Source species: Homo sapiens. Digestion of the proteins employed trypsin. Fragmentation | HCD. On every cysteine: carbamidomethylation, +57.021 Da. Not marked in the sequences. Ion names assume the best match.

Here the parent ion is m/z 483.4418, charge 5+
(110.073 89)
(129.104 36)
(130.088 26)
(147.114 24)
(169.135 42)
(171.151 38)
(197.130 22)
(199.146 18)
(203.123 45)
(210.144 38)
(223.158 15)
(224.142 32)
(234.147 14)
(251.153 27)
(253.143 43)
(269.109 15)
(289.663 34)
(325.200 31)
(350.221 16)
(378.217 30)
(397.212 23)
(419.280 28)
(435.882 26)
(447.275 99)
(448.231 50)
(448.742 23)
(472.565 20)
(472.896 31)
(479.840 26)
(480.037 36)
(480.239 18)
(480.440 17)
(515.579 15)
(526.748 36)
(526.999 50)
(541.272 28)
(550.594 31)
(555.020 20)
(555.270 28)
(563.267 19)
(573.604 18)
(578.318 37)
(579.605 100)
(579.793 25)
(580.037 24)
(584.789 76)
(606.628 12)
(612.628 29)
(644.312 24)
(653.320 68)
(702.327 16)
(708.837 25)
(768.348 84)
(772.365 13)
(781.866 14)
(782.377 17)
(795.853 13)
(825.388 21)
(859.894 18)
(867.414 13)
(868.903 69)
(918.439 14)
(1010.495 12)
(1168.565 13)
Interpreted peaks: 147.114 = y1 +K, 234.147 = y2 +S, 397.212 = y3 +Y, 1010.495 = y8, 541.272 = y9^2 +A, 1168.565 = y10 +S, 584.789 = y10^2, 653.320 = y11^2 +H, 435.882 = y11^3, 781.866 = y13^2 +EQ, 825.388 = y14^2 +S, 550.594 = y14^3, 868.903 = y15^2 +S, 579.605 = y15^3, 918.439 = y16^2 +V, 612.628 = y16^3, 197.130 = b2 +PV, 447.275 = b4 +LH, 224.142 = b4^2, 578.318 = b5 +M, 289.663 = b5^2, 129.104 = y1-H2O, 130.088 = y1-NH3, 644.312 = y11-H2O^2, 708.837 = y12-NH3^2, 859.894 = y15-H2O^2, 169.135 = a2, 419.280 = a4, 479.840 = p-H2O^5, 480.037 = p-NH3^5, 223.158 = internal LH-CO, 251.153 = internal LH, 269.109 = internal HM, 350.221 = internal VLH, 110.073 = Imm-H, 480.239 = p-NH3^5 M+1, 480.440 = p-NH3^5 M+2
Sequence: PVLHMVSSEQHSADLNRN(deam)YSK - 0.80; or PVLHMVSSEQHSADLN(deam)RNYSK - 0.20
The doubt is over which residue is modified.
Source protein: Tyrosine-protein phosphatase non-receptor type 12 (PTPN12, Q05209) | Observed mass: 2412.173 Da